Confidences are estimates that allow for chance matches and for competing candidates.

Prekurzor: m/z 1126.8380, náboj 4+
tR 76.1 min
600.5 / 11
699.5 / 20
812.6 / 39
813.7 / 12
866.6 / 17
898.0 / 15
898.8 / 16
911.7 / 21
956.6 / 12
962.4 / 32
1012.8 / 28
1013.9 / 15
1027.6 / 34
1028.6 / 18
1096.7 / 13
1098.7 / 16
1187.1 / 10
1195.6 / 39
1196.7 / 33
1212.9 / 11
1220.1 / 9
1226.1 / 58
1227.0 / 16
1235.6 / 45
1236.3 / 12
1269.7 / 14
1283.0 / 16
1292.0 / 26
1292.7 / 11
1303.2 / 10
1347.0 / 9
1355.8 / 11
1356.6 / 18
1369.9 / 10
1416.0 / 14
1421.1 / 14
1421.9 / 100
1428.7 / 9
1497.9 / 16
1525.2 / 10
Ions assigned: y5 600.5 | y6 +V 699.5 | y7 +L 812.6 | y8 +V 911.7 | y9 +T 1012.8 | y11 +SL 1212.9 | y17(2+) 962.4 | b8 956.6 | b9 +A 1027.6 | b13 1428.7 | b22(2+) 1235.6 | b23(2+) +L 1292.0 | b24(2+) +K 1355.8 | b10-H2O 1096.7 | b11-H2O 1195.6 | b14-H2O 1497.9 | b22-H2O(2+) 1226.1 | b24-H2O(2+) 1347.0 | y7 iso1 813.7 | y9 iso1 1013.9 | b9 iso1 1028.6 | b11-H2O iso1 1196.7
Leading candidate: [+57.0215]-PETIDQTNASVSQSQQDLIDQLLKPEVQESLTVLVDQLPK (10%) or PE[+57.0215]TIDQTNASVSQSQQDLIDQLLKPEVQESLTVLVDQLPK (10%) or PETID[+57.0215]QTNASVSQSQQDLIDQLLKPEVQESLTVLVDQLPK (5%)
Same sequence; the site is what is uncertain.
Neutral mass: 4503.323 Da

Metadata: Sample origin: Bacillus subtilis subsp. subtilis str. 168. The proteins were cleaved with trypsin. MS/MS fragmentation: CID. Fragment masses are of low resolution, good to about 0.5 m/z.